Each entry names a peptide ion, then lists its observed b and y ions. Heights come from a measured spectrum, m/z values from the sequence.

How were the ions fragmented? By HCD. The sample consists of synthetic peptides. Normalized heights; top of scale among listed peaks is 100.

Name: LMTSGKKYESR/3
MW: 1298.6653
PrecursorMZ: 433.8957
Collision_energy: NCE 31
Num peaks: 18
175.119 4 y1
245.132 7 b2
262.151 17 y2
341.680 2 y5^2
346.180 1 b3
391.194 5 y3
405.727 4 y6^2
434.238 21 y7^2
477.754 26 y8^2
519.768 6 b9^2
528.278 100 y9^2
554.257 20 y4
593.798 46 y10^2
682.352 17 y5
810.447 2 y6
867.468 5 y7
954.500 4 y8
1055.548 1 y9

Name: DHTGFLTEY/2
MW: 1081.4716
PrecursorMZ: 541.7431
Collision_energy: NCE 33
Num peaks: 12
182.081 100 y1
253.093 42 b2
311.124 6 y2
354.141 20 b3
386.685 4 b7^2
411.162 18 b4
412.171 7 y3
558.231 74 b5
671.315 44 b6
672.324 12 y5
772.362 19 b7
901.405 16 b8

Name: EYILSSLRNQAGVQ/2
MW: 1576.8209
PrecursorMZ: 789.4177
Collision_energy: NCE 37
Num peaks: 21
147.076 64 y1
246.145 12 y2
293.113 100 b2
303.166 1 y3
374.203 2 y4
406.197 22 b3
502.262 1 y5
519.281 2 b4
606.313 1 b5
772.406 14 y7
885.490 24 y8
962.531 5 b8
972.522 25 y9
1059.554 67 y10
1076.573 4 b9
1172.638 48 y11
1204.632 6 b10
1275.669 5 b11
1285.722 12 y12
1332.691 15 b12
1431.759 2 b13

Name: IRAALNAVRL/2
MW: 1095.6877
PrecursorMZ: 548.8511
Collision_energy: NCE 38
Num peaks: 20
132.102 1 y1
263.179 1 b5^2
270.192 4 b2
288.203 1 y2
320.200 2 b6^2
341.230 1 b3
355.719 2 b7^2
387.271 1 y3
412.267 1 b4
458.309 1 y4
483.304 5 b9^2
492.309 100 y9^2
525.351 3 b5
572.352 5 y5
639.394 8 b6
685.436 4 y6
710.431 13 b7
756.473 5 y7
809.499 6 b8
827.510 18 y8

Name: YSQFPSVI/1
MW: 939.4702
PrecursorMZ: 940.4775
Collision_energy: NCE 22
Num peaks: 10
231.170 1 y2
318.202 1 y3
379.161 13 b3
415.255 100 y4
526.230 23 b4
562.324 24 y5
623.282 4 b5
690.382 6 y6
710.314 4 b6
809.383 40 b7

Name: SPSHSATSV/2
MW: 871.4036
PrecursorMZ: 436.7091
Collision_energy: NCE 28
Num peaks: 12
118.086 97 y1
185.092 9 b2
205.118 100 y2
284.130 5 b6^2
334.654 8 b7^2
378.170 6 b8^2
409.183 14 b4
496.215 15 b5
567.252 25 b6
668.300 53 b7
688.326 9 y7
755.332 42 b8

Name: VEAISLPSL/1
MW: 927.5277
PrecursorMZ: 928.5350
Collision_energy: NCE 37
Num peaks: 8
132.102 2 y1
219.134 16 y2
229.118 100 b2
300.155 71 b3
316.187 54 y3
413.239 4 b4
500.271 5 b5
797.440 9 b8

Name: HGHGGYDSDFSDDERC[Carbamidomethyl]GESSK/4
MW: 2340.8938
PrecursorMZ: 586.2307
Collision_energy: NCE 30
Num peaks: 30
147.113 19 y1
166.577 6 b3^2
195.088 13 b2
223.598 13 b5^2
234.145 9 y2
305.130 18 b6^2
321.177 10 y3
332.147 7 b3
362.644 100 b7^2
406.160 22 b8^2
446.189 34 b5
463.673 61 b9^2
464.169 20 b13^3
472.861 7 y12^3
476.711 41 y8^2
534.225 17 y9^2
537.207 12 b10^2
591.738 19 y10^2
609.253 15 b6
635.254 77 y11^2
695.750 7 b13^2
708.788 66 y12^2
724.280 14 b7
766.302 56 y13^2
809.818 71 y14^2
811.312 8 b8
867.331 42 y15^2
926.339 14 b9
948.863 6 y16^2
1269.501 6 y11

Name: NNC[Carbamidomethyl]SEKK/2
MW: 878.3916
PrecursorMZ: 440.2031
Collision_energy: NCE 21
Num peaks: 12
147.113 44 y1
229.093 40 b2
275.208 74 y2
383.182 78 y6^2
389.124 20 b3
404.250 4 y3
476.156 6 b4
491.282 31 y4
605.198 37 b5
651.313 100 y5
733.293 9 b6
765.356 28 y6

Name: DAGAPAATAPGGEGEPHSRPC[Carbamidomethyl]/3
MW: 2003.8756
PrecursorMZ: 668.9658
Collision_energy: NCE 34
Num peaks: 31
179.048 15 y1
187.071 33 b2
244.093 100 b3
276.101 11 y2
315.130 17 b4
328.650 3 y5^2
377.177 14 y6^2
432.202 4 y3
470.209 2 y8^2
483.220 2 b6
519.234 9 y4
534.730 1 y9^2
554.257 1 b7
563.241 3 y10^2
591.751 6 y11^2
640.278 80 y12^2
655.305 1 b8
656.293 4 y5
675.796 14 y13^2
726.320 4 y14^2
753.346 36 y6
761.839 6 y15^2
797.357 4 y16^2
845.884 6 y17^2
882.389 2 y7
939.410 8 y8
1068.453 1 y9
1125.474 2 y10
1182.496 5 y11
1279.548 19 y12
1350.586 1 y13

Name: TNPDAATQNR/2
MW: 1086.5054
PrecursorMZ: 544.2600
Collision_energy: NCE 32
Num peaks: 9
175.119 11 y1
216.098 29 b2
417.220 8 y3
436.715 100 y8^2
518.268 18 y4
589.305 23 y5
660.342 29 y6
775.369 23 y7
872.422 78 y8

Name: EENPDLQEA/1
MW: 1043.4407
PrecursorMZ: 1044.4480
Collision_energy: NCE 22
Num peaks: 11
347.156 13 y3
373.135 6 b3
460.240 5 y4
470.188 1 b4
575.267 1 y5
585.215 14 b5
672.320 100 y6
698.299 62 b6
786.363 34 y7
826.358 74 b7
955.400 66 b8